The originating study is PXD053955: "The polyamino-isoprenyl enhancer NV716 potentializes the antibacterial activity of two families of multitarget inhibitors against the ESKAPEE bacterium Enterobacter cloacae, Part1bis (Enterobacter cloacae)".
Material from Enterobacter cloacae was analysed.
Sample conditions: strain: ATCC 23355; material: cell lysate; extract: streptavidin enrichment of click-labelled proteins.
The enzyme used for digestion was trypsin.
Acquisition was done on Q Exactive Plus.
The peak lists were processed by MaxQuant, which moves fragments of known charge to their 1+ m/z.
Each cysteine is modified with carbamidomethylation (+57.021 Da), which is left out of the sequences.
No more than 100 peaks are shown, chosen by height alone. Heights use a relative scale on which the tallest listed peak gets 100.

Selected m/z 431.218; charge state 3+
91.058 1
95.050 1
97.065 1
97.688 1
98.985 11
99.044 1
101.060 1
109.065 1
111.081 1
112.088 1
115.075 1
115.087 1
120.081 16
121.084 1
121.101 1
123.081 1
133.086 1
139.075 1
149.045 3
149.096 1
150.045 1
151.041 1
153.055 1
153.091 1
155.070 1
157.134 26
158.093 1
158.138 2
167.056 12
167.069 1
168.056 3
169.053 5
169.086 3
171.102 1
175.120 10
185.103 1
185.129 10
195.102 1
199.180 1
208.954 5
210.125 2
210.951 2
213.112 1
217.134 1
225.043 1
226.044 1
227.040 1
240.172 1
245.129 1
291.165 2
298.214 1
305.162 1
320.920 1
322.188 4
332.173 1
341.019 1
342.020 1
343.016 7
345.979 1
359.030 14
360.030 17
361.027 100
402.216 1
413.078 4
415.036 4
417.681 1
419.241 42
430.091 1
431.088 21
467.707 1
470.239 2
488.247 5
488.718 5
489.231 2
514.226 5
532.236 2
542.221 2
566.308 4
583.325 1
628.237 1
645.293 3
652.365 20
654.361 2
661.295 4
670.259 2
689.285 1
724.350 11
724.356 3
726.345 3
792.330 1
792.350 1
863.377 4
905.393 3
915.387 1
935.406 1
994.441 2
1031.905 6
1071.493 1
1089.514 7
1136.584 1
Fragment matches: y1 +R 175.12, y2 +F 322.19, y3 +P 419.24, y3 2+ 210.13, y4 +F 566.31, y8 994.44, b2 +AL 185.13, b3 +L 298.21, b7 726.35, y1-NH3 158.09, y2-NH3 305.16, y3-NH3 402.22, y6-H2O 2+ 417.68, y7-H2O 905.39, y8-H2O 2+ 488.72, y9-H2O 1089.51, a2 157.13, R-NH3 immonium 112.09, F immonium 120.08, F immonium iso1 121.08, a2 iso1 158.14
Assignment: ALLAAFDFPFR and an aluminium ion in place of three protons (+23.958 Da), position not fixed by the fragments
Confidence in the match: high
Other candidates: nothing close
Source protein: Large ribosomal subunit protein uL5 (rplE, A0A0M7J699)
Residues: 168-178
Taxon: Enterobacter cloacae
Neutral mass: 1290.632 Da